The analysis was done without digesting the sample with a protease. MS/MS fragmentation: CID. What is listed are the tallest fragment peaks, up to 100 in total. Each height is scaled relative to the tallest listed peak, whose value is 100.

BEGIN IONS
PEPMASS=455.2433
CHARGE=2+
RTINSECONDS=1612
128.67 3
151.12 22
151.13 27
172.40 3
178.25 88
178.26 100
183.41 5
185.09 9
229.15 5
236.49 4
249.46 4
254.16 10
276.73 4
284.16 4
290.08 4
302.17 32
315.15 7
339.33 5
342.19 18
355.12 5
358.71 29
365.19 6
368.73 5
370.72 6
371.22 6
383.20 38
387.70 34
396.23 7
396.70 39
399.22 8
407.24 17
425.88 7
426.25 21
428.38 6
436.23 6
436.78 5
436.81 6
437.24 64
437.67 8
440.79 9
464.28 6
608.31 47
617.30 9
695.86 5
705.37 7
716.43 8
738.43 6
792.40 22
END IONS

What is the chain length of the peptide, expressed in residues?
The peptide has 9 residues.

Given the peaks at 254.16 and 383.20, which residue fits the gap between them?
For a gap of 129.04, the match is glutamate (E), with residue mass 129.04.

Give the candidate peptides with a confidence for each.
RPEAPGPSV
Confidence: 99%

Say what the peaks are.
254.16: b2, 284.16: y3-H2O, 302.17: y3, 365.19: b3-H2O, 383.20: b3, 387.70: b8-H2O²⁺, 396.70: b8²⁺, 436.23: b4-H2O, 608.31: b6, 705.37: b7, 792.40: b8

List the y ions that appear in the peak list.
y3.